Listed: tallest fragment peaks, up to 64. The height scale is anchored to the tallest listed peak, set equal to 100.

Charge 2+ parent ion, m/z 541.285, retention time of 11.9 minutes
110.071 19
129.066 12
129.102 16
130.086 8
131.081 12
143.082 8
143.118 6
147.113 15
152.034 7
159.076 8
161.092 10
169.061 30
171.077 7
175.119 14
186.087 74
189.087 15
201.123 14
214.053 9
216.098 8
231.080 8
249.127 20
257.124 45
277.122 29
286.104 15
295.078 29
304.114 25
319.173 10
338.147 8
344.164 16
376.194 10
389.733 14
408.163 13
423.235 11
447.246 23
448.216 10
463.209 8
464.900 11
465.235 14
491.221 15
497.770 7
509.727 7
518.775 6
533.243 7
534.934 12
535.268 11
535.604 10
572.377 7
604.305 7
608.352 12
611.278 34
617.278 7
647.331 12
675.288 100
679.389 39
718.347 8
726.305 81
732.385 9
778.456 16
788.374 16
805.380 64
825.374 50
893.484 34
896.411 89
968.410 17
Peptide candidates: {"STDVAK(cam)TFR": "good, 90%"}
Modifications: carbamidomethylation on K6
Calculated monoisotopic mass: 1080.5564 Da
Matched intensity: 19%
Bonds covered: 7 of 8
Source protein: Plastin-2 (LCP1, P13796)
Position in protein: 83-91
Marked peaks:
161.092 → a2+
171.077 → b2-H2O+
175.119 → y1+
189.087 → b2+
286.104 → b3-H2O+
304.114 → b3+
389.733 → y6++
423.235 → y3+
447.246 → y7++
497.770 → y8++
608.352 → y4+
679.389 → y5+
778.456 → y6+
893.484 → y7+

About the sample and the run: The sample was sourced from Homo sapiens. Experimental condition: material: PBMC-derived macrophages; treatment: IFN-gamma; dose: 10 ng/mL; time: 48 h; medium: RPMI-1640 with 5% human serum and M-CSF. Enzyme: trypsin. Recorded with HCD fragmentation (instrument: Orbitrap Exploris 480).